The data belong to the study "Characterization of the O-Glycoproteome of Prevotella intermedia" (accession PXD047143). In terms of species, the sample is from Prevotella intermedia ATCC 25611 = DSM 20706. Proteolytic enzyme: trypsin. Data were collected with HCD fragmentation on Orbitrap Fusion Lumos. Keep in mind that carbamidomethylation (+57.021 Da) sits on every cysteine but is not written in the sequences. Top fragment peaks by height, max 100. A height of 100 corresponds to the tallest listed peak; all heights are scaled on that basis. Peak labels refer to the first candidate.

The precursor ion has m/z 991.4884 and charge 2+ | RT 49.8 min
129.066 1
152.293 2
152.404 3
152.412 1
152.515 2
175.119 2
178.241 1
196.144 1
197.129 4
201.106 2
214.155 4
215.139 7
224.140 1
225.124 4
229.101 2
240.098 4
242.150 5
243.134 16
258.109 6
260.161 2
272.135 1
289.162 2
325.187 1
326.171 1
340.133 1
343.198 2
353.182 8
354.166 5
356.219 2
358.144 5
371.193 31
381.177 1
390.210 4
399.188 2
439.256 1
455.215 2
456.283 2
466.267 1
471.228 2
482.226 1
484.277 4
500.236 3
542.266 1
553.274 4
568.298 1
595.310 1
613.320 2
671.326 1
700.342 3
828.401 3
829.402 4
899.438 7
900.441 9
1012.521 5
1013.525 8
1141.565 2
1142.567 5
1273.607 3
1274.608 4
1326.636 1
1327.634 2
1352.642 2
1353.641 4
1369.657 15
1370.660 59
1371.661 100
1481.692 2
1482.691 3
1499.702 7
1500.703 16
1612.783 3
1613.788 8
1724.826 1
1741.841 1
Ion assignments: y1+ (175.119); a2+ (215.139); b2-H2O+ (225.124); b2+ (243.134); y2-NH3+ (272.135); y2+ (289.162); EPM-H2O internal (340.133); a3+ (343.198); b3-H2O+ (353.182); b3-NH3+ (354.166); EPM internal (358.144); b3+ (371.193); y3+ (390.210); a4+ (456.283); b4-H2O+ (466.267); LEPM internal (471.228); b4+ (484.277); EQLE internal (500.236); PMEIA internal (542.266); y4+ (553.274); b5-H2O+ (595.310); b5+ (613.320); y5+ (700.342); y6+ (828.401); y7+ (899.438); y8+ (1012.521); y9+ (1141.565); y11-NH3+ (1352.642); y11+ (1369.657)
Possible identities:
#1 LEQLEPMEIAQFYTNR (prob. 0.99)
Modifications: none; Chemical formula: C88H136N22O28S; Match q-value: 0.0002; Protein: Cysteine--tRNA ligase (cysS, A0A2D3LIE1); Location: 92-107; Species: Prevotella intermedia; Order not shown by the fragments: L1-E2, P6-M7